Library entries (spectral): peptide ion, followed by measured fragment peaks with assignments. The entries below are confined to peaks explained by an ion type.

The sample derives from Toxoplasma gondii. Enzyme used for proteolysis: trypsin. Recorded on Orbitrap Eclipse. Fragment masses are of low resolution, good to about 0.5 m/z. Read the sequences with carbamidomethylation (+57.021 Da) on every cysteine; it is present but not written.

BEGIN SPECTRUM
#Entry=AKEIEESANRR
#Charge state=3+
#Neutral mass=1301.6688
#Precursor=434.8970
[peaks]
    175.15|6 (y1)
    183.10|3 (b2-NH3)
    200.15|6 (b2)
    286.17|2 (b5++)
    302.28|10 (y5++)
    329.18|2 (b3)
    366.76|10 (y6++)
    411.36|9 (y10+++)
    428.16|3 (y3-NH3)
    431.36|8 (y7++)
    487.92|41 (y8++)
    499.29|3 (y4-NH3)
    543.48|28 (y9-H2O++)
    552.45|100 (y9++)
    586.36|4 (y5-NH3)
    587.39|1 (y5-NH3 isotope)
    616.59|9 (y10++)
    715.41|4 (y6-NH3)
    716.41|1 (y6-NH3 isotope)
END SPECTRUM
Confidence in the match: 99%